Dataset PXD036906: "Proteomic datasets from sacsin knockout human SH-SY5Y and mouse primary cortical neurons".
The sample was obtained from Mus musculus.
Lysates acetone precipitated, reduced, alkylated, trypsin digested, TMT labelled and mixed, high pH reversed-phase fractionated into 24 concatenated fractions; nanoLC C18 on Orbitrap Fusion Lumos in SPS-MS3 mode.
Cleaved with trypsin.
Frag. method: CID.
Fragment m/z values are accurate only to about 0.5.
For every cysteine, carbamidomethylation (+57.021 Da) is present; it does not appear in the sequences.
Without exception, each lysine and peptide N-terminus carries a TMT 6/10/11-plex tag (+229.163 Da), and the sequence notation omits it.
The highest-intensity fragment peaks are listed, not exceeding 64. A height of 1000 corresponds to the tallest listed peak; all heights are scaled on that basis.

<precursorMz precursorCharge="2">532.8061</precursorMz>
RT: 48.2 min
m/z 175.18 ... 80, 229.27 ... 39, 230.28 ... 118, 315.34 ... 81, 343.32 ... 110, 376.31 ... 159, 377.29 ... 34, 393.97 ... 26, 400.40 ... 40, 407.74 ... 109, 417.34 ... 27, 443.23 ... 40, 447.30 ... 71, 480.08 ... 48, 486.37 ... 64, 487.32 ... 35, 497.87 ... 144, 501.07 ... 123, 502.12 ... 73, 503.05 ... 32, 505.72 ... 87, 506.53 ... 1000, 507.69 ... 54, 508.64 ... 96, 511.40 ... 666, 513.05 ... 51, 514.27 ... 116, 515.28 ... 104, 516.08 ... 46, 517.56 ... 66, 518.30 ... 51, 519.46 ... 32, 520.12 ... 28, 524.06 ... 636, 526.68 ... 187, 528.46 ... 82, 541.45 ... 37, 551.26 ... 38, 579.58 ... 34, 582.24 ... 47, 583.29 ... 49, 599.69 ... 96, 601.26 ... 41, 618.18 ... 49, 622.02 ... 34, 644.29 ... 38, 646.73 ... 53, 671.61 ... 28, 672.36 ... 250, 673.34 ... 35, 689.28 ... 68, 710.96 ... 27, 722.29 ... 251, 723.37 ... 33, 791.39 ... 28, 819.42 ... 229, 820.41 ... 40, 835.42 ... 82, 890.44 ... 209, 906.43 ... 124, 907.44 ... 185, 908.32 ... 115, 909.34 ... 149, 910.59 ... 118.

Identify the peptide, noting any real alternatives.
IGNSAFAR
Probability correct: 0.99
Competing matches: none

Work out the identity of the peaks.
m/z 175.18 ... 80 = y1, 229.27 ... 39 = ?, 230.28 ... 118 = ?, 315.34 ... 81 = a1, 343.32 ... 110 = b1, 376.31 ... 159 = ?, 377.29 ... 34 = ?, 393.97 ... 26 = ?, 400.40 ... 40 = ?, 407.74 ... 109 = ?, 417.34 ... 27 = ?, 443.23 ... 40 = ?, 447.30 ... 71 = ?, 480.08 ... 48 = ?, 486.37 ... 64 = a3, 487.32 ... 35 = ?, 497.87 ... 144 = ?, 501.07 ... 123 = ?, 502.12 ... 73 = ?, 503.05 ... 32 = ?, 505.72 ... 87 = ?, 506.53 ... 1000 = ?, 507.69 ... 54 = ?, 508.64 ... 96 = ?, 511.40 ... 666 = ?, 513.05 ... 51 = ?, 514.27 ... 116 = b3, 515.28 ... 104 = ?, 516.08 ... 46 = ?, 517.56 ... 66 = ?, 518.30 ... 51 = ?, 519.46 ... 32 = ?, 520.12 ... 28 = ?, 524.06 ... 636 = precursor-H2O++, 526.68 ... 187 = ?, 528.46 ... 82 = ?, 541.45 ... 37 = ?, 551.26 ... 38 = y5, 579.58 ... 34 = ?, 582.24 ... 47 = ?, 583.29 ... 49 = b4-H2O, 599.69 ... 96 = ?, 601.26 ... 41 = b4, 618.18 ... 49 = ?, 622.02 ... 34 = ?, 644.29 ... 38 = ?, 646.73 ... 53 = ?, 671.61 ... 28 = ?, 672.36 ... 250 = b5, 673.34 ... 35 = b5 M+1, 689.28 ... 68 = ?, 710.96 ... 27 = ?, 722.29 ... 251 = y7, 723.37 ... 33 = y7 M+1, 791.39 ... 28 = a6, 819.42 ... 229 = b6, 820.41 ... 40 = b6 M+1, 835.42 ... 82 = ?, 890.44 ... 209 = b7, 906.43 ... 124 = ?, 907.44 ... 185 = ?, 908.32 ... 115 = ?, 909.34 ... 149 = ?, 910.59 ... 118 = ?.